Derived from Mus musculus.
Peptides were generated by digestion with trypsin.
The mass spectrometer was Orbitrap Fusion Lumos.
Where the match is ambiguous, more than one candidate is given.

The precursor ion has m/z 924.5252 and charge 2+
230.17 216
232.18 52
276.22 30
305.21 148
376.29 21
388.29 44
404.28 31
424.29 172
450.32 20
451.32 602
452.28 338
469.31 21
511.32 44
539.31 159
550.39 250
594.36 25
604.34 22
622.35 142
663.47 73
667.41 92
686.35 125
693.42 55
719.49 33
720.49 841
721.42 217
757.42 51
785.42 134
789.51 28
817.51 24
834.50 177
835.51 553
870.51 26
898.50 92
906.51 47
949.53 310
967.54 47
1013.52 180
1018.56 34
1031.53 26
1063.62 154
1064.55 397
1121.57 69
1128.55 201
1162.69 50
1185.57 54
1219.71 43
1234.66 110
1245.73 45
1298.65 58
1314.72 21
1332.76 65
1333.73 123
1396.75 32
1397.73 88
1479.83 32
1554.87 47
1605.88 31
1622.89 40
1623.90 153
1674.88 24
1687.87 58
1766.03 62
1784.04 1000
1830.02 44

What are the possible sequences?
[+304.2071]-FSM[+15.9949]VIDN[+0.9840]GIVK[+304.2071]
Est. probability: 0.99

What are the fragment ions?
y_4 720.49
y_1 451.32
y_5 835.51
b_7-CH4SO 1064.55
b_1 452.28
b_6-CH4SO 949.53
y_2 550.39
b_4-CH4SO 721.42
b_7 1128.55
b_6 1013.52
b_5-CH4SO 834.50
a_1 424.29
b_2 539.31
y_7 1063.62
intact tag 305.21
b_3-CH4SO 622.35
b_4 785.42
b_3 686.35
b_9-CH4SO 1234.66
b_5 898.50
b_10 1397.73
y_3 663.47
b_8-CH4SO 1121.57
y_10-CH4SO 1332.76
b_9 1298.65
b_8 1185.57
a_4 757.42
y_8 1162.69
y_9-CH4SO 1245.73
a_2 511.32
y_10 1396.75
a_5 870.51